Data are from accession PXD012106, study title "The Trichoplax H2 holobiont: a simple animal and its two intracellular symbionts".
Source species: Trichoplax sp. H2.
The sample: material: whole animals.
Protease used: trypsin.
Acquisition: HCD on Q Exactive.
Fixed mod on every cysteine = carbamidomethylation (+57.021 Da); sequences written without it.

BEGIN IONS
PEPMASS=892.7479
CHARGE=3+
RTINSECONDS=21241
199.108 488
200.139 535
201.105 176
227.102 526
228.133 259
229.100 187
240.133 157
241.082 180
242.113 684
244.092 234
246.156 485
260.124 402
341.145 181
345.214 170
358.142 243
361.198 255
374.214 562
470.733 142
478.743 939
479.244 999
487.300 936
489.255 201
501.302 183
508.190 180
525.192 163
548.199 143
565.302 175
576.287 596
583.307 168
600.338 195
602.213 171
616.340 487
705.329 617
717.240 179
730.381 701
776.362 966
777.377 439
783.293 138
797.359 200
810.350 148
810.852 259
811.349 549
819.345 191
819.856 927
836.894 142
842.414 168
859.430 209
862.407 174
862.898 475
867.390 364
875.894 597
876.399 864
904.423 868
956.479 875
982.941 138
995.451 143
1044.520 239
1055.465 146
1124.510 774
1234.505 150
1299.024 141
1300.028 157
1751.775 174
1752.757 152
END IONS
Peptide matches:
1) TSAINLLANTYDQM(ox)GYQAESGAWR | 0.90
Molecular formula: C115H174N32O40S
Theoretical neutral mass: 2675.2286 Da
Precursor mass error: -2.5 ppm
Backbone bonds with an ion: 9 of 23
Protein match: Metallo-beta-lactamase domain-containing protein (TRIADDRAFT_37642, B3RTI2)
Precursor neutral mass: 2675.222 Da
Fragment matches:
* 242.11 = b3-18
* 260.12 = b3
* 361.20 = y2
* 489.26 = y4
* 576.29 = y5
* 583.31 = b6-17
* 600.34 = b6
* 705.33 = y6
* 776.36 = y7
* 904.42 = y8
* 1124.51 = y10